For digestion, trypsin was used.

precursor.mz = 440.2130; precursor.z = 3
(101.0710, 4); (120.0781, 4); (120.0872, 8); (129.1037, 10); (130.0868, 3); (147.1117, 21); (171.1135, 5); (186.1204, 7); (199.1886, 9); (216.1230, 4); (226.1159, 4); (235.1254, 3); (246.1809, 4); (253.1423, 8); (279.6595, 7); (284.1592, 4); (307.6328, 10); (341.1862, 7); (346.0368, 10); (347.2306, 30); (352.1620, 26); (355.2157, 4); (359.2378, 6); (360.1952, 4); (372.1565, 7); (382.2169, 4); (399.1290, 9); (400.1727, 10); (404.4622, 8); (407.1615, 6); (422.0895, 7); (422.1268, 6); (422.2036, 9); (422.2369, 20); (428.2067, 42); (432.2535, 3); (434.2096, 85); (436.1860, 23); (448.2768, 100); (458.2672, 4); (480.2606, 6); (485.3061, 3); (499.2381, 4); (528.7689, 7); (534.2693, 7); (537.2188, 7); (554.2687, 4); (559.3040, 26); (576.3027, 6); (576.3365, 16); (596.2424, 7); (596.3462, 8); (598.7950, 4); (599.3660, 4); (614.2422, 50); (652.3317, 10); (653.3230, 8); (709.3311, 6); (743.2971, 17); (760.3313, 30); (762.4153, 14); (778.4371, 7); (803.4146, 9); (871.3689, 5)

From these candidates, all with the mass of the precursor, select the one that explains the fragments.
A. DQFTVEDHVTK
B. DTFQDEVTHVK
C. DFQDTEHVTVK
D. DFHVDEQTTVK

D = DFHVDEQTTVK. Count of matched b and y ions: 2 for A, 2 for B, 4 for C and 12 for D.

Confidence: confident
Peak labels: 101.0710 [Q immonium] | 120.0781 [F immonium] | 129.1037 [y1-H2O] | 130.0868 [y1-NH3] | 147.1117 [y1] | 246.1809 [y2] | 307.6328 [b5++] | 347.2306 [y3] | 352.1620 [int(HVD)] | 372.1565 [b6++] | 434.2096 [p-H2O+++] | 436.1860 [b7++] | 448.2768 [y4] | 499.2381 [b4] | 528.7689 [y9++] | 559.3040 [y5-NH3] | 576.3365 [y5] | 596.2424 [b5-H2O] | 743.2971 [b6] | 871.3689 [b7]